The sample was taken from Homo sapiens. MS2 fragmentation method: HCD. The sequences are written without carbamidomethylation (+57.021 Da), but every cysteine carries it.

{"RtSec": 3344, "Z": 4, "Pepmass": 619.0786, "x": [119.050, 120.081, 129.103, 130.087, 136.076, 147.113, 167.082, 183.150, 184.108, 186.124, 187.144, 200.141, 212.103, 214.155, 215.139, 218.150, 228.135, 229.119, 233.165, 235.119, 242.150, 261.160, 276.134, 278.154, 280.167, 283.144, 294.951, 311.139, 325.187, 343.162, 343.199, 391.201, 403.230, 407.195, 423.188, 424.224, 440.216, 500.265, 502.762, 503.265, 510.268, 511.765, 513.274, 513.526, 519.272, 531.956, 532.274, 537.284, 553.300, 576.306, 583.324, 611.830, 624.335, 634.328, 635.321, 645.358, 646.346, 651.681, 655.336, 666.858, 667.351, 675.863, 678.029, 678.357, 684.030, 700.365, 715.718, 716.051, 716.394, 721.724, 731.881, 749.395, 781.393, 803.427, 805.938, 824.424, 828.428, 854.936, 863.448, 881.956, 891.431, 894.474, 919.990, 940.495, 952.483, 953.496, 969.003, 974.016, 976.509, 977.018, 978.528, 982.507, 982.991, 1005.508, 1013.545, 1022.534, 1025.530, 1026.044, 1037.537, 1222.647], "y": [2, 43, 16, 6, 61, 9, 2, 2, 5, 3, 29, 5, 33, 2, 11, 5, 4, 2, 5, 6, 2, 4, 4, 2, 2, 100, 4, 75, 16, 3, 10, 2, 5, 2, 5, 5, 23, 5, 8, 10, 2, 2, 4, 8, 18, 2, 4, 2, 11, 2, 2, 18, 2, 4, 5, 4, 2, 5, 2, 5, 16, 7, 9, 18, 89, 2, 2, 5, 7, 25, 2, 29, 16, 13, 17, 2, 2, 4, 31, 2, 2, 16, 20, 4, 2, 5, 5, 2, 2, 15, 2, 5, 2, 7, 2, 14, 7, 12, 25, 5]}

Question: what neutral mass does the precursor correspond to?
With 1.00728 as the proton mass, (m/z − 1.00728) × 4 = 2472.285 Da.

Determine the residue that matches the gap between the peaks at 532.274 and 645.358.
The step is 113.084; leucine or isoleucine (L/I) has residue mass 113.084 and matches it.

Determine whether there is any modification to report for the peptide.
No, none to report.

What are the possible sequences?
1. YFLPNLDLFQGKPHSALENAAK (very high)

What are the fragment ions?
283.144: a2, 684.030: y19^3, 311.139: b2, 136.076: imm Y, 120.081: imm F, 212.103: int. PN, 863.448: y16^2, 749.395: y14^2, 721.724: y20^3, 1037.537: y10, 440.216: int. PNLD, 919.990: y17^2, 611.830: y12^2, 519.272: y10^2, 805.938: y15^2, 667.351: y13-NH3^2, 325.187: int. LPN, 129.103: y1-H2O, 977.018: y18^2, 803.427: y8, 553.300: int. PNLDL, 503.265: b4-H2O, 147.113: y1, 513.526: y19^4 iso1, 675.863: y13^2, 1025.530: y19^2, 716.394: y7, 235.119: int. PH, 130.087: y1-NH3, 424.224: b3, 200.141: y2-H2O, 403.230: y4, 184.108: int. PN-CO, 635.321: b5, 233.165: int. FL-CO, 651.681: y18^3, 218.150: y2, 666.858: y13-H2O^2, 1222.647: y12, 513.274: y19^4, 228.135: int. NL, 645.358: y6, 532.274: y5, 276.134: int. FQ, 854.936: y16-NH3^2, 940.495: y9, 261.160: int. FL, 343.162: int. NLD, 186.124: int. GK, 229.119: int. LD, 700.365: int. PNLDLF, 976.509: b8, 583.324: y11^2, 510.268: y10-H2O^2